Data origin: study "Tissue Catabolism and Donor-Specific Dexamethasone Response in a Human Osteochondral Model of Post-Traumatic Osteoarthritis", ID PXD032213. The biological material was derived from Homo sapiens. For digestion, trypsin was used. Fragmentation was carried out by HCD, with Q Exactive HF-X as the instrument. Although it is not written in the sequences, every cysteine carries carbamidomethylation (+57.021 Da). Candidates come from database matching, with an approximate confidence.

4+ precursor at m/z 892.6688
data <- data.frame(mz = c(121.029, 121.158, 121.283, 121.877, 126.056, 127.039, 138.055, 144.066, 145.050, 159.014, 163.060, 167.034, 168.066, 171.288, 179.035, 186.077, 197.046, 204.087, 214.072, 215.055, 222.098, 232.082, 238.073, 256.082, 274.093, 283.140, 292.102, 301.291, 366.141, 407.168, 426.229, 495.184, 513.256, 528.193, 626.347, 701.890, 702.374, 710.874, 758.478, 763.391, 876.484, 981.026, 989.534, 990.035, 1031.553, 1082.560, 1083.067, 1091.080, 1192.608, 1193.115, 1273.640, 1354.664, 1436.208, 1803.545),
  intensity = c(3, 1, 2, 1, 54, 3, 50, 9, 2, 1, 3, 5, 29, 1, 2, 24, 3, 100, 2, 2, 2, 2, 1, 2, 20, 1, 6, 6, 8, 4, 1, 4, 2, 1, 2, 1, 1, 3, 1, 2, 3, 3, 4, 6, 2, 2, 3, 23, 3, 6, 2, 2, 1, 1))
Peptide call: NSFN(HexNAc4Hex3NeuAc1)ISNLLVLHLSHNR (90%)
Formula: C148H239N33O68 | Share of listed intensity explained: 71% | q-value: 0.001 | Species: Homo sapiens | Measured neutral mass: 3566.646 Da | Stretches of unproven order: N1-I5, S6-V10, H15-R17
Ion assignments:
y3 +HNR	426.229
y4 +S	513.256
y5 +L	626.347
y6 +H	763.391
y7 +L	876.484
y12 2+	701.890
ox HexNAc fragment	138.055
ox HexNAc fragment	144.066
ox HexNAc-2H2O	168.066
ox HexNAc-H2O	186.077
ox HexNAc	204.087
ox NeuAc-H2O	274.093
ox NeuAc	292.102
ox HexHexNAc	366.141
ox Hex2HexNAc	528.193
Y0 2+	989.534
Y1 2+	1091.080
Y2 2+	1192.608
Y3 2+	1273.640
Y4 2+	1354.664
Y0 2+ isotope	990.035
Y2 2+ isotope	1193.115